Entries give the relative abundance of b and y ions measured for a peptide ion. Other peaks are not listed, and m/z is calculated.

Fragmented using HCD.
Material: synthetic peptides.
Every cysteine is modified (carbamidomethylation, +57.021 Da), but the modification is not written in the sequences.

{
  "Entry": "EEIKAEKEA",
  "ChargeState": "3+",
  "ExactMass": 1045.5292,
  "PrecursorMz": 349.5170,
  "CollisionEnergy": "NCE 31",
  "mz_values": [338.187,547.272,347.193,675.367,476.235],
  "intensity_values": [1.00,0.88,0.71,0.47,0.36],
  "annotation": ["y6²⁺","y5","y3","y6","y4"]
}

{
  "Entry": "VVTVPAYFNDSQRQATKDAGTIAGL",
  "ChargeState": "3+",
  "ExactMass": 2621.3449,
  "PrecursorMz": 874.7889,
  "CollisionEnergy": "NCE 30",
  "mz_values": [1112.553,300.192,199.144,1212.611,189.123,1028.508,1064.027,260.160,1162.088,399.260,946.977,845.473,132.102,602.351,873.442,946.520,373.245,717.378,758.908,1516.808,1017.557,1011.008,1301.717,651.362,531.314],
  "intensity_values": [1.00,0.65,0.53,0.15,0.07,0.07,0.06,0.06,0.06,0.06,0.05,0.04,0.04,0.04,0.03,0.03,0.02,0.02,0.02,0.02,0.01,0.01,0.01,0.01,0.01],
  "annotation": ["y21²⁺","b3","b2","y23²⁺","y2","y19²⁺","y20²⁺","y3","y22²⁺","b4","y18²⁺","y9","y1","y7","y17²⁺","y10","y4","y8","y15²⁺","y15","y11","b18²⁺","y13","y13²⁺","y6"]
}

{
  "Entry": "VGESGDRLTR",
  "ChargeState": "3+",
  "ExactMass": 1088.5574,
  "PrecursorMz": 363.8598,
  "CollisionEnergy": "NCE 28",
  "mz_values": [495.752,402.720,467.241,273.180,175.119,157.097,458.230,359.204,389.251,276.167,330.693,286.140,407.706,545.352,804.432,717.400,195.129],
  "intensity_values": [1.00,0.25,0.16,0.14,0.06,0.04,0.03,0.03,0.02,0.01,0.01,0.01,0.01,0.01,0.01,0.01,0.01],
  "annotation": ["y9²⁺","y7²⁺","y8²⁺","y4²⁺","y1","b2","b9²⁺","y6²⁺","y3","y2","y5²⁺","b3","b8²⁺","y4","y7","y6","y3²⁺"]
}

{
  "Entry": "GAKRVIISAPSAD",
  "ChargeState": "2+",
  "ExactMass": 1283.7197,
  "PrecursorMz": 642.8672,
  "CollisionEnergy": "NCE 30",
  "mz_values": [389.167,896.568,738.498,540.830,497.314,576.348,448.787,460.204,825.531,625.414,205.082,292.114,547.236,1080.652,660.320,413.262,413.269,512.330,134.045,369.753,578.838,1028.573,993.620,313.211,129.066],
  "intensity_values": [1.00,0.78,0.21,0.18,0.17,0.15,0.12,0.11,0.09,0.09,0.08,0.05,0.04,0.04,0.03,0.02,0.02,0.02,0.02,0.01,0.01,0.01,0.01,0.01,0.01],
  "annotation": ["y4","b9","b7","b11²⁺","b10²⁺","b12²⁺","b9²⁺","y5","b8","b6","y2","y3","y6","b11","y7","b4","b8²⁺","b5","y1","b7²⁺","y11²⁺","y10","b10","b6²⁺","b2"]
}

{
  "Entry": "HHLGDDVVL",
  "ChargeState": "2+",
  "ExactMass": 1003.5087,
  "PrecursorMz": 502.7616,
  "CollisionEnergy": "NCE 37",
  "mz_values": [675.284,275.125,774.353,338.146,132.102,231.170,388.209,560.258,280.632,445.231,873.421,387.680,223.119],
  "intensity_values": [1.00,0.68,0.48,0.44,0.24,0.18,0.13,0.12,0.06,0.03,0.03,0.02,0.02],
  "annotation": ["b6","b2","b7","b6²⁺","y1","y2","b3","b5","b5²⁺","b4","b8","b7²⁺","b4²⁺"]
}

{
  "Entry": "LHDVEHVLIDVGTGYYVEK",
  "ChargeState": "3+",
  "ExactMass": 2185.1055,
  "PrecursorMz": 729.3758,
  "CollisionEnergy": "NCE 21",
  "mz_values": [586.309,472.253,635.843,916.441,664.354,528.795,415.711,1130.536,968.489,701.350,714.878,859.420,1015.509,251.150,366.177,758.372,147.113,1243.620,1356.705,731.347,943.500,276.155,830.416,1020.507,743.388,955.986,508.258,1171.611,861.441,430.213,728.390,824.920,538.287,678.856,375.224],
  "intensity_values": [1.00,0.76,0.74,0.73,0.56,0.44,0.39,0.38,0.28,0.24,0.23,0.23,0.21,0.21,0.21,0.21,0.21,0.19,0.13,0.13,0.12,0.10,0.09,0.09,0.07,0.07,0.06,0.06,0.05,0.05,0.04,0.04,0.04,0.04,0.03],
  "annotation": ["b10²⁺","b8²⁺","b11²⁺","y8","b12²⁺","b9²⁺","b7²⁺","y10","y17²⁺","y5","b13²⁺","y7","y9","b2","b3","y6","y1","y11","y12","b6","b8","y2","b7","b18²⁺","b14²⁺","b17²⁺","y9²⁺","b10","y15²⁺","y7²⁺","y13²⁺","b15²⁺","y4","y12²⁺","y3"]
}

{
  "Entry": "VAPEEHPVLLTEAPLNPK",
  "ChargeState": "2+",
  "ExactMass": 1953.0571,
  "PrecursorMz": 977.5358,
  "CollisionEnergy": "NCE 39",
  "mz_values": [244.166,568.345,663.310,358.208,147.113,639.382,972.515,859.431,1291.762,760.362,1085.599,869.473,397.208,171.113,1386.726,526.251,268.166,1315.689,1186.647,471.293,768.425,982.557,1095.641,892.483],
  "intensity_values": [1.00,0.40,0.28,0.28,0.25,0.12,0.09,0.08,0.08,0.07,0.07,0.06,0.06,0.06,0.05,0.05,0.05,0.04,0.04,0.03,0.03,0.03,0.02,0.01],
  "annotation": ["y2","y5","b6","y3","y1","y6","b9","b8","y12","b7","b10","y8","b4","b2","b13","b5","b3","b12","b11","y4","y7","y9","y10","y16²⁺"]
}